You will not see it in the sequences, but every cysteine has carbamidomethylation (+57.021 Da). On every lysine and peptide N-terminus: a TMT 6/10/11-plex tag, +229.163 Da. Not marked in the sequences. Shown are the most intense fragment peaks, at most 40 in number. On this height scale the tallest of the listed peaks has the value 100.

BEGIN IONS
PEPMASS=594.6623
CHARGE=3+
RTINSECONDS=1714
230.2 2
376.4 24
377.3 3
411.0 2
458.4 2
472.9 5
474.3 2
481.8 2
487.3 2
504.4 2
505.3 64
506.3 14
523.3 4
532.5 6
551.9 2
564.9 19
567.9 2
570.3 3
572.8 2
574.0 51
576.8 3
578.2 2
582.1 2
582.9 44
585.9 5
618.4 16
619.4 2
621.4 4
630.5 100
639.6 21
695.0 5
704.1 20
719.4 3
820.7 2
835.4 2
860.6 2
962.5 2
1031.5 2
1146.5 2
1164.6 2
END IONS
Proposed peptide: IMGGSGTETTLEK
Probability correct: 0.99
Theoretical neutral mass: 1780.9646 Da
Precursor error: +0.2 ppm
Share of listed intensity explained: 88%
Bonds covered: 6 of 12
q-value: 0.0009
Protein: Leucine zipper protein 1 (LUZP1, Q86V48)
Order taken from the database: I1-M2, G3-E8
Interpreted peaks:
376.4  y1 +K
505.3  y2 +E
618.4  y3 +L
719.4  y4 +T
820.7  y5 +T
474.3  b2 +IM
962.5  b8
481.8  b8 2+
532.5  b9 2+ +T
1164.6  b10 +T
582.9  b10 2+
639.6  b11 2+ +L
704.1  b12 2+ +E
487.3  y2-H2O
570.3  b4-H2O
472.9  b8-H2O 2+
523.3  b9-H2O 2+
1146.5  b10-H2O
574.0  b10-H2O 2+
630.5  b11-H2O 2+
695.0  b12-H2O 2+
377.3  y1 13C
506.3  y2 13C
619.4  y3 13C

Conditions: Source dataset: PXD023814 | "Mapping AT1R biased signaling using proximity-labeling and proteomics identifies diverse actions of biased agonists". Sample source (organism): Homo sapiens. Conditions of this sample: material: cells (streptavidin-enriched proximity-labeled proteins); genotype: doxycycline-inducible AT1R-APEX overexpression; extract: biotin-streptavidin enrichment; method: TMT multiplexed labeling, Orbitrap. Digestion: trypsin. Fragmentation type: CID. The fragment scans are low resolution (about ±0.5 m/z).